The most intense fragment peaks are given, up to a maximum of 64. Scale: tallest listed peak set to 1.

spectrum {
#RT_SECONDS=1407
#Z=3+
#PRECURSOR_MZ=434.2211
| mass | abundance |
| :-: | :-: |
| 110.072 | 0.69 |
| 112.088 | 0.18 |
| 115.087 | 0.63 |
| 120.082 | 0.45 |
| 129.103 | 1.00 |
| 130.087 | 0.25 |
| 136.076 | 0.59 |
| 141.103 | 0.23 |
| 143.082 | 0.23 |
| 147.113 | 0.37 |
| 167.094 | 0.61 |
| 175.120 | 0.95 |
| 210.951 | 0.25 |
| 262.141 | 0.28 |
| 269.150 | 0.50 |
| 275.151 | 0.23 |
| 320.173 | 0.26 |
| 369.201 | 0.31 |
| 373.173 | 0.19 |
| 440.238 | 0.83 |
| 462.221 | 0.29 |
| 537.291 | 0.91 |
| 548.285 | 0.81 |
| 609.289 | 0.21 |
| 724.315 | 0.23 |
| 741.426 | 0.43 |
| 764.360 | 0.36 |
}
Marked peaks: y1 +R = 175.120 | y2 +H[+57.0215] = 369.201 | y3 +A = 440.238 | y4 +P = 537.291 | y4^2+ = 269.150 | b2 +RY = 320.173 | b4 +ID = 548.285 | b6 +TD = 764.360 | imm. H = 110.072 | imm. R-17 = 112.088 | imm. Y = 136.076
Ranking:
1. RYIDTDPAH[+57.0215]R (confidence 90%)
Modifications: carbamidomethylation on H9 | Chemical formula: C55H85N19O18 | Calculated monoisotopic mass: 1299.6320 Da | Precursor error: +7.3 ppm | Intensity explained: 52% | Observed mass: 1299.641 Da

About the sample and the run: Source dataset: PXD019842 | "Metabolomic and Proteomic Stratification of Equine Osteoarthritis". Taxon: Equus caballus. Digested with trypsin. Spectrometer: Q Exactive.